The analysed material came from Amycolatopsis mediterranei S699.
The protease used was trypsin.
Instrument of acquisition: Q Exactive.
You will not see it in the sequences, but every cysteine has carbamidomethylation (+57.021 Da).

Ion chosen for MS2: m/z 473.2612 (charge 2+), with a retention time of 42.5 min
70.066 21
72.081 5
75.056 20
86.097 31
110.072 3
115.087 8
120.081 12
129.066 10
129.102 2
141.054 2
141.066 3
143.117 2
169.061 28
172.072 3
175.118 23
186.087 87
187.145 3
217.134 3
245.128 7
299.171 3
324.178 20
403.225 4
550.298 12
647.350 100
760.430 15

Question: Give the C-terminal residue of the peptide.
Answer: Arginine, symbol R.

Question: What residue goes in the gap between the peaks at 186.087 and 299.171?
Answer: The gap equals 113.084 and corresponds to leucine or isoleucine (L/I), which has a residue mass of 113.084.

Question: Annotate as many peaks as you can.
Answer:
- y1 +R, 175.118
- y3 +LD, 403.225
- y4 +F, 550.298
- y5 +P, 647.350
- y5²⁺, 324.178
- y6 +L, 760.430
- b2 +GQ, 186.087
- b3 +L, 299.171
- b2-NH3, 169.061
- internal-PF-CO, 217.134
- internal-PF, 245.128
- immonium P, 70.066
- immonium L/I, 86.097
- immonium F, 120.081

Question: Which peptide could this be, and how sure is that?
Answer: GQLPFLDR
Chance of being right: 0.99
Also possible: none in contention

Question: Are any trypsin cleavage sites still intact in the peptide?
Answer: It has none.